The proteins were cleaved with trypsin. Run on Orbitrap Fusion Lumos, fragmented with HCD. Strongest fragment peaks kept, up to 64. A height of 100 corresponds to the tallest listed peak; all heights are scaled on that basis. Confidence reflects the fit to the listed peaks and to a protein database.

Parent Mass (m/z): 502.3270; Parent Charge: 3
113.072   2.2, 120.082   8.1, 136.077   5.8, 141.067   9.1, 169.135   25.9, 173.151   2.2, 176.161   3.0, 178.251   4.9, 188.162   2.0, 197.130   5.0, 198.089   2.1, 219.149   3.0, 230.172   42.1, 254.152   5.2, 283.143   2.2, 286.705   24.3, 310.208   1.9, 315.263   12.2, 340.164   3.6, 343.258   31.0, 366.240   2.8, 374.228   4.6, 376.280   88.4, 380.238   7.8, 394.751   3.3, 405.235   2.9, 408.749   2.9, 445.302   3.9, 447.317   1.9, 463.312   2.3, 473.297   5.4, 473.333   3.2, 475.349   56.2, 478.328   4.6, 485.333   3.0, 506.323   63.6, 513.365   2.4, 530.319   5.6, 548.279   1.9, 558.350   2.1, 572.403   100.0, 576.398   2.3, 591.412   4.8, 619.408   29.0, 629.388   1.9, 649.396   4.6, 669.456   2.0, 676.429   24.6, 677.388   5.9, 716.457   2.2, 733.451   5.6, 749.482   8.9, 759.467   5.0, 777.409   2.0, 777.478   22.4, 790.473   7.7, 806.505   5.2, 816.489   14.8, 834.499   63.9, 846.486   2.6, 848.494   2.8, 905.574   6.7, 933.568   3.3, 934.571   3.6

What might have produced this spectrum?
1) [TMT6plex]-IYLGTGVPVK[TMT6plex] | 99%

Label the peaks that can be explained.
* 136.077 = imm(Y)
* 169.135 = internal VP-CO
* 197.130 = internal VP
* 230.172 = intact tag
* 254.152 = internal GVP
* 286.705 = y3(2+)
* 315.263 = a1
* 343.258 = b1
* 376.280 = y1
* 475.349 = y2
* 478.328 = a2
* 506.323 = b2
* 572.403 = y3
* 591.412 = a3
* 619.408 = b3
* 676.429 = b4
* 749.482 = a5
* 759.467 = b5-H2O
* 777.478 = b5
* 806.505 = a6
* 816.489 = b6-H2O
* 834.499 = b6
* 905.574 = a7
* 933.568 = b7
* 934.571 = b7 13C

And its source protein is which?
Uncharacterized protein (Dhaf_3280, B8G2E8), residues 124 to 133.

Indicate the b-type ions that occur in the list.
b1, b2, b3, b4, b5, b6 and b7.

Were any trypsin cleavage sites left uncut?
Zero missed sites.